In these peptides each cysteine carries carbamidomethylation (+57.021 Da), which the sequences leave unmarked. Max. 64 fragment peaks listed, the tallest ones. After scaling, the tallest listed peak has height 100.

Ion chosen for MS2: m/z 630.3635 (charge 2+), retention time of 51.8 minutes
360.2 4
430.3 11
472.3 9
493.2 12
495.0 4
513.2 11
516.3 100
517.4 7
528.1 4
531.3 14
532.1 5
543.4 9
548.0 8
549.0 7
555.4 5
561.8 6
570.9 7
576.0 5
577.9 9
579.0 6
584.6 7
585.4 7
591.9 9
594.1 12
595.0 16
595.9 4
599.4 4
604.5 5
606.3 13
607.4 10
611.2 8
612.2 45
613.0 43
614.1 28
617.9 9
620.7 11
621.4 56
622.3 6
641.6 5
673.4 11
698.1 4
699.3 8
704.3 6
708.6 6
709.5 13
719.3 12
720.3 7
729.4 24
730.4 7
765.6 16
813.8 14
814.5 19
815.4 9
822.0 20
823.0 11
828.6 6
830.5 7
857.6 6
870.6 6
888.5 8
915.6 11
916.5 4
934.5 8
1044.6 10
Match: NTESVVVTGLIK (confidence 0.99)
PTMs: none; Calculated monoisotopic mass: 1258.7133 Da; Precursor mass error: -0.7 ppm; Bond coverage: 4 of 11; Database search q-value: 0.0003
Matched peaks:
m/z 430.3: y4
m/z 513.2: b5-H2O
m/z 531.3: b5 or y5
m/z 621.4: parent-H2O(2+)
m/z 729.4: y7 or b7
m/z 828.6: y8
m/z 830.5: b8
m/z 915.6: y9
m/z 916.5: y9 M+1
m/z 1044.6: y10

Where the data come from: Cleavage enzyme: trypsin. The data were collected using CID fragmentation. Fragments were measured at unit resolution, so match them within 0.5 m/z.